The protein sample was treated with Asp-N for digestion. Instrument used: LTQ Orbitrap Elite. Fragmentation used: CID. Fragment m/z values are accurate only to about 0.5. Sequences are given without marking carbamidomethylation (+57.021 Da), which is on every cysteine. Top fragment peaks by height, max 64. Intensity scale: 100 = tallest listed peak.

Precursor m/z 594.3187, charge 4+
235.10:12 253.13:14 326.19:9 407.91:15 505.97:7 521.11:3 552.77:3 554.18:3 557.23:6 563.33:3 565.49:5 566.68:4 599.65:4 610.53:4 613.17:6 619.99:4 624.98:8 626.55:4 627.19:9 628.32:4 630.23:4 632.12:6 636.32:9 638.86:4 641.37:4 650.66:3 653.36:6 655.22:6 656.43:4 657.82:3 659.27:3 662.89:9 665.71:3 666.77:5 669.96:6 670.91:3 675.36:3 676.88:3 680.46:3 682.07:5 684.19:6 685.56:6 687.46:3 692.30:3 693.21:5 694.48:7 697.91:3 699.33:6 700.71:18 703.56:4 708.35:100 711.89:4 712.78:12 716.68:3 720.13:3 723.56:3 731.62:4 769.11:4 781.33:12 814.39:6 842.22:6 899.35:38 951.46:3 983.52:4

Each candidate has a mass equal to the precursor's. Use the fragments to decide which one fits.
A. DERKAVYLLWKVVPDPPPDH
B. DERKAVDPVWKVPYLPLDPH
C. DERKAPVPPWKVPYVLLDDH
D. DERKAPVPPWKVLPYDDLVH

B, which is DERKAVDPVWKVPYLPLDPH.

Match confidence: confident, 99%
Fragment matches: 235.10: y2-H2O, 253.13: y2, 407.91: b7 2+, 662.89: b11 2+, 699.33: b6, 708.35: b18 3+, 712.78: b12 2+, 781.33: y13 2+, 814.39: b7, 899.35: b15 2+, 951.46: y8